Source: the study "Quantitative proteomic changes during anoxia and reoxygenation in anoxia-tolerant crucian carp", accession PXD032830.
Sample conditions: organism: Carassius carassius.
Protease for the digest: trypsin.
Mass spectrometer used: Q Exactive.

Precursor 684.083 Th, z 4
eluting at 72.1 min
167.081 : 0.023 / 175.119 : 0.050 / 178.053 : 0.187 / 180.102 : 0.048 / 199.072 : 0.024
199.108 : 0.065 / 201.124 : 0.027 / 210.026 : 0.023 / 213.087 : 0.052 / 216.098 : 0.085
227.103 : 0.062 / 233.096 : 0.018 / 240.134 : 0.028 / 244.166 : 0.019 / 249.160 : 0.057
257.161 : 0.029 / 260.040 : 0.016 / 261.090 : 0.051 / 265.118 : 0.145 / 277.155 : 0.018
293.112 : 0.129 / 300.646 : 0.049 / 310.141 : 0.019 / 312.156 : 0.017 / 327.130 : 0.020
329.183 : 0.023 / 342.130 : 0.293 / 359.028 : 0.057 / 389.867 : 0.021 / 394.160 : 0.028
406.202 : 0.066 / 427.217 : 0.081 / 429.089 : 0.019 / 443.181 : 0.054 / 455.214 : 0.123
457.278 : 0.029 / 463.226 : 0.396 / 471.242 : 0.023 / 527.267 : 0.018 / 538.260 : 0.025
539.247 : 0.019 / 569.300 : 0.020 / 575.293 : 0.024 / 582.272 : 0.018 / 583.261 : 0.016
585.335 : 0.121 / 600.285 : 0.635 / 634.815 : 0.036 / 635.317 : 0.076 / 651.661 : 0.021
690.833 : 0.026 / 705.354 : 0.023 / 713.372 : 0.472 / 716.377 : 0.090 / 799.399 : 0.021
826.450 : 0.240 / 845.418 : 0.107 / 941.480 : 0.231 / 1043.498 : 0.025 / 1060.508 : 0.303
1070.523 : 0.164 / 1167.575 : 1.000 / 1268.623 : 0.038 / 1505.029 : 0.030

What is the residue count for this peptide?
24 residues.

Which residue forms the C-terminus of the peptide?
Arginine, written R.

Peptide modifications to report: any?
No modifications to list.

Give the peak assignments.
175.119 [y1+], 199.108 [int TP], 201.124 [int TV], 216.098 [int SQ], 227.103 [int PE], 233.096 [int ME-CO], 240.134 [b2-NH3+], 249.160 [int IY-CO], 257.161 [b2+], 261.090 [int ME], 265.118 [int YE-CO], 277.155 [int IY], 293.112 [int YE], 300.646 [y6++], 329.183 [int QTV], 342.130 [int PED], 389.867 [y11+++], 394.160 [int YET], 406.202 [y4+], 455.214 [int PEDI], 457.278 [b4+], 463.226 [y5+], 471.242 [y9++], 582.272 [y6-H2O+], 583.261 [y6-NH3+], 585.335 [b5+], 600.285 [y6+], 634.815 [y12++], 705.354 [int PEDIIH], 713.372 [y7+], 716.377 [b6+], 826.450 [y8+], 845.418 [b7+], 941.480 [y9+], 1060.508 [b9+], 1070.523 [y10+], 1167.575 [y11+], 1268.623 [y12+]

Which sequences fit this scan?
KQTVQMESQIYETPEDIIHGSGSR
Probability correct: 0.99

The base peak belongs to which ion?
At m/z 1167.575 the ion is y11+, which denotes the last 11 residues (PEDIIHGSGSR), charge 1+.

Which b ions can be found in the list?
b2, b4, b5, b6, b7 and b9.

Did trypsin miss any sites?
1 found, after K1.

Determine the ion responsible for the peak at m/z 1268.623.
m/z 1268.623, ion y12+, the last 12 residues (TPEDIIHGSGSR), charge 1+.